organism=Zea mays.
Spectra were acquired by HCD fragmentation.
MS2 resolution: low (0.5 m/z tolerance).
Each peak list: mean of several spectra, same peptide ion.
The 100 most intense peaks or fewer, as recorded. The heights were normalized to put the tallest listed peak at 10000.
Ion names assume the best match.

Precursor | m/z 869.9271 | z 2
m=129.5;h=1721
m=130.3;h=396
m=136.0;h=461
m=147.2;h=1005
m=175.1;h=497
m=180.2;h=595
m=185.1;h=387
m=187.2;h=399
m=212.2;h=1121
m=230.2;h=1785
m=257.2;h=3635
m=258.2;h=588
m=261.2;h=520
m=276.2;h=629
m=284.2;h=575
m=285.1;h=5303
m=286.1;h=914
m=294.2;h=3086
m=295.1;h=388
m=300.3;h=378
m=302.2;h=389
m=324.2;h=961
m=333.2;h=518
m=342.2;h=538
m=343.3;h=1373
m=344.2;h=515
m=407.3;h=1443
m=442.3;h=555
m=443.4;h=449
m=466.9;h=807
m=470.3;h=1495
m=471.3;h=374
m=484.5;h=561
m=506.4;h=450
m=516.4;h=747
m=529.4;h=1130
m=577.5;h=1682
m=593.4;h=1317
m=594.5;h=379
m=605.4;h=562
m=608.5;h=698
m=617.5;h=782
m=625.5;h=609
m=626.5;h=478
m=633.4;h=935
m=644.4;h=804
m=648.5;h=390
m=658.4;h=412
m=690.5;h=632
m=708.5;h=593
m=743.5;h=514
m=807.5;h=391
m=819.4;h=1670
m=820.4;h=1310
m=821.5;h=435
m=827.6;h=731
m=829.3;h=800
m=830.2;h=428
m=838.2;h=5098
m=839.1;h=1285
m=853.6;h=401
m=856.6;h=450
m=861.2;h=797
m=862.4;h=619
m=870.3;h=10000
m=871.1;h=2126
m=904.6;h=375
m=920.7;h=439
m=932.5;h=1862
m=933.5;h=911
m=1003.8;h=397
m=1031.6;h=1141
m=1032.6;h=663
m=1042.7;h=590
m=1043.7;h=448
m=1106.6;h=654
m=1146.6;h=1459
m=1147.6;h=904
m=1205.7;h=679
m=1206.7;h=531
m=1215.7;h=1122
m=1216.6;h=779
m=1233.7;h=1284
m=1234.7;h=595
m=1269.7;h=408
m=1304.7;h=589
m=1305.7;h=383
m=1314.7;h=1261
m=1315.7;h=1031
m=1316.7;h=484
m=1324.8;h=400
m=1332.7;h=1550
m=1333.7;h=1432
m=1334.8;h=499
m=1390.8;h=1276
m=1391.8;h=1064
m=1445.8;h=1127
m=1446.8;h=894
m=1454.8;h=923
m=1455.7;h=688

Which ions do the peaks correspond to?
136.0 = imm(Y); 147.2 = y(1); 257.2 = a(2); 276.2 = y(2)-H2O; 285.1 = b(2); 294.2 = y(2); 324.2 = b(3)-H2O; 342.2 = b(3); 407.3 = y(3); 442.3 = a(4); 470.3 = b(4); 471.3 = b(4) iso1; 506.4 = y(4); 593.4 = y(5); 594.5 = y(5) iso1; 605.4 = a(5); 633.4 = b(5); 708.5 = y(6); 807.5 = y(7); 819.4 = b(7); 861.2 = parent-H2O^2+; 904.6 = a(8); 920.7 = y(8); 932.5 = b(8); 933.5 = b(8) iso1; 1031.6 = b(9); 1106.6 = y(10); 1146.6 = b(10); 1147.6 = b(10) iso1; 1215.7 = b(11)-H2O; 1233.7 = b(11); 1234.7 = b(11) iso1; 1269.7 = y(11); 1304.7 = a(12); 1314.7 = b(12)-H2O; 1332.7 = b(12); 1333.7 = b(12) iso1; 1445.8 = b(13); 1446.8 = b(13) iso1; 1454.8 = y(13); 1455.7 = y(13) iso1

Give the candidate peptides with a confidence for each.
{"HFGQYGEIVDSVIM[Oxidation]K": "very strong"}

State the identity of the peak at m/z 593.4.
You are looking at y(5) at m/z 593.4, which corresponds to the last 5 residues (SVIMK), charge 1+.

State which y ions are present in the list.
y1, y2, y3, y4, y5, y6, y7, y8, y10, y11 and y13.

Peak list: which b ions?
b2, b3, b4, b5, b7, b8, b9, b10, b11, b12 and b13.